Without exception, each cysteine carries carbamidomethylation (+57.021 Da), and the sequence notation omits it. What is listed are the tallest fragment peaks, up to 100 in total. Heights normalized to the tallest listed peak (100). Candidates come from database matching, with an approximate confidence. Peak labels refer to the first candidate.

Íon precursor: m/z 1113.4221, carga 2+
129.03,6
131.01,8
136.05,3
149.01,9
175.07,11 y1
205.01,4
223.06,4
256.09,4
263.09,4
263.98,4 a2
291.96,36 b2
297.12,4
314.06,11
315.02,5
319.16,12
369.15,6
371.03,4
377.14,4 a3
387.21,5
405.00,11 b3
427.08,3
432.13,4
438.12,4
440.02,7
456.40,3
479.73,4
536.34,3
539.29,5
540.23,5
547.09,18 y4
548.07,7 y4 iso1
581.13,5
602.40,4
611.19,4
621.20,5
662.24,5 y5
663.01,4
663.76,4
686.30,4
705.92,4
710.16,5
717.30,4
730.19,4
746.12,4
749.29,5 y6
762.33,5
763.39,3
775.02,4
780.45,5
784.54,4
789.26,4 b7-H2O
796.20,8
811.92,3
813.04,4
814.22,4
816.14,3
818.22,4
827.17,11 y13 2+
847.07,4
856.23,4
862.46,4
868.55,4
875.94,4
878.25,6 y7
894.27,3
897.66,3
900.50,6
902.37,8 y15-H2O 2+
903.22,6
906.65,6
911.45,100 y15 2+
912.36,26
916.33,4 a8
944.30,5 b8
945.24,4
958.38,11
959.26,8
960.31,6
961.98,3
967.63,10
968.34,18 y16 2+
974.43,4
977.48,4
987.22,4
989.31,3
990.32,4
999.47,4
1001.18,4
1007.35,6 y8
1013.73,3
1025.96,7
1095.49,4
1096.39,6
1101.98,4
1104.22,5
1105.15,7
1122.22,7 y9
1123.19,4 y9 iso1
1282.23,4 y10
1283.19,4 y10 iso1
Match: MCIPASFHCDEESDCPDR
Reliability: high, 99%
Modifications: only the fixed ones; Monoisotopic mass: 2224.8282 Da; Precursor error: +0.6 ppm; Backbone bonds with an ion: 11 of 17; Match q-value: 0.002; Measured neutral mass: 2224.830 Da; Cleavage: one end was not made by the enzyme; Order not fixed by the main ion series: M1-C2, P4-A5, S6-H8, C15-D17

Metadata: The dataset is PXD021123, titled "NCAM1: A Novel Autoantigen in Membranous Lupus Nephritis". The origin of the sample is Homo sapiens. Sample conditions: material: frozen kidney biopsy tissue; extract: IgG co-immunoprecipitation (protein G beads). The protease here was trypsin. Mass spectrometer: Orbitrap Fusion Lumos. Fragmentation method: HCD. Fragment tolerance: 0.5 m/z.